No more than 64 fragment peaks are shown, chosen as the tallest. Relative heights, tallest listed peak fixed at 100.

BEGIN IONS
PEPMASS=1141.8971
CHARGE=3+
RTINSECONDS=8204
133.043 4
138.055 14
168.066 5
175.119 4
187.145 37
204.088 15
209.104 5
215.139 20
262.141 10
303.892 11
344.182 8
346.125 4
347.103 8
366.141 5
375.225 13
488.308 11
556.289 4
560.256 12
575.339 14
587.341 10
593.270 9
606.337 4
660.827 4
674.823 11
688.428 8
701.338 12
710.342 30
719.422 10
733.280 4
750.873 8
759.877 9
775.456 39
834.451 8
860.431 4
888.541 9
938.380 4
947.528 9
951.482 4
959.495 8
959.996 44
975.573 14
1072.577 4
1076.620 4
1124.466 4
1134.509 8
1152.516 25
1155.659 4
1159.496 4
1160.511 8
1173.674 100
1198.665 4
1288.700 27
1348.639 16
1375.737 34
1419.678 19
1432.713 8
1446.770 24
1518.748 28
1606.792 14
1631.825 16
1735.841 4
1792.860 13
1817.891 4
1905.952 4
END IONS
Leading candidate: TIETDPQTHQ[Deamidated]PVAVLGEC[Carbamidomethyl]ASDPTSISLSLLDK, probability 55%; alternatively TIETDPQ[Deamidated]THQPVAVLGEC[Carbamidomethyl]ASDPTSISLSLLDK, probability 45%
Protein's organism: Homo sapiens
Precursor neutral mass: 3422.669 Da
Peak annotations for the first candidate: 1173.674 y(11), 775.456 y(7), 187.145 a(2), 1375.737 y(13), 710.342 b(13)^2, 1518.748 b(14), 1288.700 y(12), 1152.516 b(10), 1446.770 y(14), 215.139 b(2), 1419.678 b(13), 1348.639 b(12), 1631.825 b(15), 575.339 y(5), 975.573 y(9), 1606.792 y(15), 1792.860 y(17), 375.225 y(3), 701.338 b(13)-H2O^2, 560.256 b(5), 674.823 b(12)^2, 488.308 y(4), 262.141 y(2), 587.341 y(11)^2, 759.877 b(14)^2, 888.541 y(8), 593.270 int(PQTHQ[Deamidated]), 750.873 b(14)-H2O^2, 1134.509 b(10)-H2O, 1432.713 y(27)^2, 344.182 b(3), 688.428 y(6), 347.103 int(GEC[Carbamidomethyl]), 346.125 int(ETD), 1817.891 b(17), 1735.841 y(16), 1076.620 y(10), 1905.952 y(18), 133.043 imm C(cam), 1155.659 y(11)-H2O

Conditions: Sample: Homo sapiens. Sample details: material: stimulated saliva; extract: LysC and trypsin digest; method: nano-LC C18 reversed phase, Q Exactive HF, top12 DDA HCD. Fragmentation technique: HCD.